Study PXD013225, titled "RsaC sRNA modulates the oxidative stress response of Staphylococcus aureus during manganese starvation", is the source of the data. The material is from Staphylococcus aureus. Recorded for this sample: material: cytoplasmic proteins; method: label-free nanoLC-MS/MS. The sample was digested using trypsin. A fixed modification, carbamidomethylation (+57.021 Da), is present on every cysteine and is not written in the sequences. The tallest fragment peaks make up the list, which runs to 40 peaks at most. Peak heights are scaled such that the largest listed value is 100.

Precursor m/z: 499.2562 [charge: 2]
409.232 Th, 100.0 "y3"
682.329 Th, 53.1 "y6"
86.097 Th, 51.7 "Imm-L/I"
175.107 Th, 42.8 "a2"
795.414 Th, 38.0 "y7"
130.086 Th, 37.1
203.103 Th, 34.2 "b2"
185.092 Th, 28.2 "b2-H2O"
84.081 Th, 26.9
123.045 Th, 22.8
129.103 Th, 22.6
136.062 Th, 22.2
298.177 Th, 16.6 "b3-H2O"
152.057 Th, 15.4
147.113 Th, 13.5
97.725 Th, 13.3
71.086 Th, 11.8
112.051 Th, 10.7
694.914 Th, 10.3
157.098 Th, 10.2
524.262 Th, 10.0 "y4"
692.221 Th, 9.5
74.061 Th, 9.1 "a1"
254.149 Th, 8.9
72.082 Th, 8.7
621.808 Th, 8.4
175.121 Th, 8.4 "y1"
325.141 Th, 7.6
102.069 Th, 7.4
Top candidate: TTLSADPHR [0.99]
Calculated monoisotopic mass: 996.4989 Da | Bond coverage: 5 of 8 | Precursor neutral mass: 996.498 Da